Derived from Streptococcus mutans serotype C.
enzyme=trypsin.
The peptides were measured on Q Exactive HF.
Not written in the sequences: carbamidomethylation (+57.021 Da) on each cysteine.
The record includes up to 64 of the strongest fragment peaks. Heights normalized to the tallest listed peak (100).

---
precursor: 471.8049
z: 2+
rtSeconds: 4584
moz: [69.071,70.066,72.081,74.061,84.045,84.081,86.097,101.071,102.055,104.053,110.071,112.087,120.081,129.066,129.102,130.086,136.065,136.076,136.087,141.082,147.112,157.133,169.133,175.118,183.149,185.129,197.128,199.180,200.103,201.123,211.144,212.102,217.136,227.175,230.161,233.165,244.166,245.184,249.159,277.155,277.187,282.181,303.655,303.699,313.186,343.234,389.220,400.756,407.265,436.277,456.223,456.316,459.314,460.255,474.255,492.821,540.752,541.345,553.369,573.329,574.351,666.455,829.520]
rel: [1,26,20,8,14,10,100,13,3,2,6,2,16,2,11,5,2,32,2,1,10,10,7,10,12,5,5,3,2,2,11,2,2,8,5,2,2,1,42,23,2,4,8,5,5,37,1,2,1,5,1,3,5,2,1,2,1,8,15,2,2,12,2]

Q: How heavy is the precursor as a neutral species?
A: The m/z less the proton mass (1.00728), all multiplied by 2, is 941.595 Da.

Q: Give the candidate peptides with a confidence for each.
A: LYLPLPVK
Probability: 99%

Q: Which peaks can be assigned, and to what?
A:
imm P 70.066
imm V 72.081
imm K-NH3 84.081
imm L/I 86.097
y1-H2O 129.102
y1-NH3 130.086
imm Y 136.076
y1 147.112
internal PV-CO 169.133
internal LP-CO 183.149
internal PV 197.128
internal LP 211.144
a2 249.159
b2 277.155
y5++ 277.187
y3 343.234
internal PLPV 407.265
y4 456.316
y5 553.369
y6 666.455
y7 829.520

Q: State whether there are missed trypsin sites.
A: None.